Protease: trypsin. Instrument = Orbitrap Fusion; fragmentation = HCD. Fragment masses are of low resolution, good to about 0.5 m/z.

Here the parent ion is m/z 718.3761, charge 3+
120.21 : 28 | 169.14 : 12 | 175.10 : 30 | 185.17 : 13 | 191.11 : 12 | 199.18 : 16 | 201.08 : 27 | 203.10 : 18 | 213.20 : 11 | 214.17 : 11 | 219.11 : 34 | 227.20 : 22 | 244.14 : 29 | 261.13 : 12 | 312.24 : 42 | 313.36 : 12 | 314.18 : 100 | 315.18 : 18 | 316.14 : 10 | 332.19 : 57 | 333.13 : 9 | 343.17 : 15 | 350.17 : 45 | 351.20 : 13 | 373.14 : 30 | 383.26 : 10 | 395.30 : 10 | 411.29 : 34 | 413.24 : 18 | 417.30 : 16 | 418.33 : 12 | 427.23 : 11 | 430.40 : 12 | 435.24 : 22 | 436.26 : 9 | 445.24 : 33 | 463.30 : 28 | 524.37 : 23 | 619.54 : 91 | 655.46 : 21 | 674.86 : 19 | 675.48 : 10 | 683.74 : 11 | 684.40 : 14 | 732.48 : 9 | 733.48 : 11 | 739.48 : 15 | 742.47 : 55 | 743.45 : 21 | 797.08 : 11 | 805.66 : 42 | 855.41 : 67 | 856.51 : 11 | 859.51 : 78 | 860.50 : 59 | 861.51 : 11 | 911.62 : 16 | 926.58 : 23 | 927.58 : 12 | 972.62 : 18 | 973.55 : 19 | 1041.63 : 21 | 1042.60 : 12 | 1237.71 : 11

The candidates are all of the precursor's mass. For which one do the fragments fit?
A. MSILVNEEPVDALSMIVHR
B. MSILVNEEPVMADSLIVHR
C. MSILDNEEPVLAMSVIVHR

The answer is A, MSILVNEEPVDALSMIVHR. Matching b and y ions: 18 for A, 14 for B and 11 for C.

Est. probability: 99%
Annotation:
ion	m/z
y1	175.10
a2	191.11
b2-18	201.08
b2	219.11
y2	312.24
b3-18	314.18
b3	332.19
y3	411.29
a4	417.30
b4-18	427.23
b4	445.24
y4	524.37
y11^2+	619.54
y5	655.46
y12-18^2+ or y18^3+	674.86
y6	742.47
y6 M+1	743.45
y14^2+	805.66
y7 or y15^2+	855.41
y16^2+	911.62
y8	926.58
y8 M+1	927.58
y9	1041.63
y9 M+1	1042.60
y11	1237.71